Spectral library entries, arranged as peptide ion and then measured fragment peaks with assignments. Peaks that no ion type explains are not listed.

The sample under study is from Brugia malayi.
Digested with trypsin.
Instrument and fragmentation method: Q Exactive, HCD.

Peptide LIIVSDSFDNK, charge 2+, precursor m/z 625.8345
{120.081, 35} <immonium F>;
{129.102, 42} <y1-H2O>;
{130.086, 20} <y1-NH3>;
{147.112, 18} <y1>;
{185.164, 21} <int. IV-CO>;
{199.180, 100} <a2>;
{203.066, 10} <int. SD>;
{213.159, 10} <int. IV>;
{227.175, 63} <b2>;
{244.128, 7} <y2-NH3>;
{261.155, 21} <y2>;
{340.258, 13} <b3>;
{376.181, 9} <y3>;
{610.282, 11} <y5>;
{725.308, 7} <y6>;
{812.339, 34} <y7>;
{911.408, 28} <y8>;
{1024.492, 37} <y9>
Assignment confidence: secure, 99%

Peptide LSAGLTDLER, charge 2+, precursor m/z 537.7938
{101.071, 15} <int. AG-CO>;
{129.066, 15} <int. AG>;
{131.081, 29} <int. SA-CO>;
{143.117, 32} <int. GL-CO>;
{158.092, 19} <y1-NH3>;
{159.076, 23} <int. SA>;
{171.112, 18} <int. GL>;
{173.128, 67} <a2>;
{175.118, 100} <y1>;
{183.112, 71} <b2-H2O>;
{197.128, 13} <int. LT-H2O>;
{201.123, 70} <b2>;
{215.138, 22} <int. LT>;
{216.097, 27} <int. SAG>;
{217.082, 13} <int. TD>;
{243.133, 13} <int. LE>;
{254.149, 24} <b3-H2O>;
{329.181, 14} <b4>;
{417.244, 71} <y3>;
{532.271, 30} <y4>;
{633.318, 92} <y5>;
{746.404, 20} <y6>;
{803.423, 79} <y7>;
{874.460, 97} <y8>;
{961.492, 63} <y9>
Assignment confidence: secure, 99%

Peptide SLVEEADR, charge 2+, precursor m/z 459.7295
{102.055, 6} <immonium E>;
{112.087, 5} <immonium R-NH3>;
{158.092, 10} <y1-NH3>;
{173.128, 100} <a2>;
{175.118, 33} <y1>;
{201.122, 42} <b2>;
{229.117, 11} <int. VE>;
{273.118, 4} <y2-NH3>;
{300.191, 3} <b3>;
{361.180, 11} <y3>;
{490.223, 23} <y4>;
{601.255, 4} <y5-H2O>;
{619.265, 32} <y5>;
{718.332, 49} <y6>
Assignment confidence: secure, 99%

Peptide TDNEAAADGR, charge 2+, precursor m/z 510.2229
{175.118, 87} <y1>;
{232.139, 81} <y2>;
{418.202, 80} <y4>;
{489.240, 100} <y5>
Assignment confidence: secure, 99%